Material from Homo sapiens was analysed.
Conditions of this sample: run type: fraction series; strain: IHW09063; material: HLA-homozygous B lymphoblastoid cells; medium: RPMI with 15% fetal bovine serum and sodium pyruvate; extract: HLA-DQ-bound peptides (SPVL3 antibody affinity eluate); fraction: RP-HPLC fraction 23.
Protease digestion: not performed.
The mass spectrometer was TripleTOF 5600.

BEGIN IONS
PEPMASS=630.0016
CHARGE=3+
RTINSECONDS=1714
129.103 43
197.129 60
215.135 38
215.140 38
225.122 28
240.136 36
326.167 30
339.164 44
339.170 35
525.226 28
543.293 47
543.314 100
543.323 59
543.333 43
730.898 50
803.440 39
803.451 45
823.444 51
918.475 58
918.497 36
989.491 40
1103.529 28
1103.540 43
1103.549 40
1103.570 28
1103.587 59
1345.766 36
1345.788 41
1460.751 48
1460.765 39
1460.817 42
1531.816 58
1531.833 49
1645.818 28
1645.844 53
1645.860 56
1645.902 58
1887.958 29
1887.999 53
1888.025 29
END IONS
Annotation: 543.314 y5; 543.293 y10++; 1345.766 y12 +LF; 1460.765 y13 +D; 730.898 y13++; 1531.816 y14 +A; 1645.860 y15 +N; 823.444 y15++; 225.122 b2-H2O; 339.164 b3-H2O; 525.226 b5-H2O; 215.140 a2; 1887.999 parent; 326.167 int. LDP
ID: ELNADLFRGTLDPVEKA
Match confidence: 0.90
Precursor mass error: +4.9 ppm
Explained intensity: 37%
Backbone bonds with an ion: 6 of 16
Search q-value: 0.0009
Protein: Heat shock cognate 71 kDa protein (HSPA8, P11142)
Position in protein: 304-320
Neutral mass: 1886.983 Da
Order not fixed by the main ion series: E1-L2, L6-F7, R8-D12, P13-A17